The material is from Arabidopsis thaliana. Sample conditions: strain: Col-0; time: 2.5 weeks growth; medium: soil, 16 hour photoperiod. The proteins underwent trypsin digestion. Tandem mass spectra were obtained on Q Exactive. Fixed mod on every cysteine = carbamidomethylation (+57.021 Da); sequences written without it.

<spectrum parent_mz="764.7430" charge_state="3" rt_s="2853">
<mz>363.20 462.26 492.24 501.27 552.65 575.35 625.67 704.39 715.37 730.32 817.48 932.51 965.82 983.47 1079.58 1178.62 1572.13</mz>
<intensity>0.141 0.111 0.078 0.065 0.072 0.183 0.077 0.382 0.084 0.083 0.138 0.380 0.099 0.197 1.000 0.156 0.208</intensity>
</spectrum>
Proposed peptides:
1. LANGEGSTLGTLVFDIELVSTR: very likely, 90%
Calculated mass: 2291.2009 Da | Backbone bonds with an ion: 8 of 21 | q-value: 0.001 | Measured neutral mass: 2291.207 Da
Fragment matches:
- y3, 363.20
- y4, 462.26
- y5, 575.35
- y6, 704.39
- y7, 817.48
- y8, 932.51
- b11-18, 983.47
- y9, 1079.58
- y10, 1178.62